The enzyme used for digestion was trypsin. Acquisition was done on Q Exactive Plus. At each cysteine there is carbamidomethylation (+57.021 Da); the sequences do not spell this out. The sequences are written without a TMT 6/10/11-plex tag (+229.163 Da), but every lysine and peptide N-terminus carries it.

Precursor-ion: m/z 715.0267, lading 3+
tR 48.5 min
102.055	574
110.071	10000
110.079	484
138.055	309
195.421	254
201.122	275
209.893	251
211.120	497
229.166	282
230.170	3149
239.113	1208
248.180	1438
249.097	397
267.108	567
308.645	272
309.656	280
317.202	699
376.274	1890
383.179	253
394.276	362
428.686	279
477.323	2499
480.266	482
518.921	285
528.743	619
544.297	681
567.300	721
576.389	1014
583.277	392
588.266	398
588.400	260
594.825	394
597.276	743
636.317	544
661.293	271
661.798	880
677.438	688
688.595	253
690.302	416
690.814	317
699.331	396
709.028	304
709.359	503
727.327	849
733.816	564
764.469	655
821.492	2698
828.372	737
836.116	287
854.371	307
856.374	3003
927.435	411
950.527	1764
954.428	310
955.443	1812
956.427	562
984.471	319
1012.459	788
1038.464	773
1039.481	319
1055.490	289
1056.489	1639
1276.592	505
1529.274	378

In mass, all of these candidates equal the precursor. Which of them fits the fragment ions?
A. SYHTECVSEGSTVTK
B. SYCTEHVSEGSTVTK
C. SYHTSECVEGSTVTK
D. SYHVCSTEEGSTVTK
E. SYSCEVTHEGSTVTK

E - SYSCEVTHEGSTVTK. Match counts for b and y ions: 13 for A, 13 for B, 13 for C, 13 for D and 20 for E.

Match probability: 99%
What each peak is: 102.055 (immonium E), 110.071 (immonium H), 201.122 (internal VT), 211.120 (internal TH-28), 230.170 (cleaved tag), 239.113 (internal TH), 249.097 (internal HE-18), 267.108 (internal HE), 317.202 (b1), 376.274 (y1), 477.323 (y2), 480.266 (b2), 544.297 (y8^2+), 567.300 (b3), 576.389 (y3), 588.266 (b8-18^2+), 594.825 (y9^2+), 597.276 (b8^2+), 661.798 (b9^2+), 677.438 (y4), 690.302 (b10^2+), 699.331 (a4), 709.028 (parent-18^3+), 709.359 (parent-17^3+), 727.327 (b4), 733.816 (b11^2+), 764.469 (y5), 821.492 (y6), 828.372 (a5), 856.374 (b5), 950.527 (y7), 955.443 (b6), 1038.464 (b7-18), 1056.489 (b7)